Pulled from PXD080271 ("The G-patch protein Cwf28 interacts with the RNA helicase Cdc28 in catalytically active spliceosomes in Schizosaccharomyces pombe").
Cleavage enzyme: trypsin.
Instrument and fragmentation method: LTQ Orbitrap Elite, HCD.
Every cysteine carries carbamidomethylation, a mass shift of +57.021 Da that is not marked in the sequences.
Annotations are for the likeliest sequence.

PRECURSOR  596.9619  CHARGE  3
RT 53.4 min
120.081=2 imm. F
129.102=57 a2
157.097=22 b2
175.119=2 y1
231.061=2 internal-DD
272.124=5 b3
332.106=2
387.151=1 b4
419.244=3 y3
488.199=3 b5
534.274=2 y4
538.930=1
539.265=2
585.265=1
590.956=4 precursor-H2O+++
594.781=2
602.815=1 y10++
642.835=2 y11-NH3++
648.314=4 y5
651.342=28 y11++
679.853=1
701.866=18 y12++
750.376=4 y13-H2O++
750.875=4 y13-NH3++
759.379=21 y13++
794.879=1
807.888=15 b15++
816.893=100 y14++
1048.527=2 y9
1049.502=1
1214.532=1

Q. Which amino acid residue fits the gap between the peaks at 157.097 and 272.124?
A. The residue mass of aspartate (D) is 115.027, which matches the gap of 115.027.

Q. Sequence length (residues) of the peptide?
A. The peptide has 16 residues.

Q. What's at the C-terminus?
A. R = arginine.

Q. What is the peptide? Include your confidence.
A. GVDDTPRPGFVNDMLR
ID confidence: high
Competing matches: -

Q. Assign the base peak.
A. The peak at m/z 816.893 is assigned to y14++, which represents the last 14 residues (DDTPRPGFVNDMLR), charge 2+.

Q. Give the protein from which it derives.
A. Pre-mRNA-splicing factor cwf15 (cwf15, P78794), residues 237 to 252.

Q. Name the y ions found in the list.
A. y1, y3, y4, y5, y9, y10, y11, y12, y13 and y14.

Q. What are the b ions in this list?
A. b2, b3, b4, b5 and b15.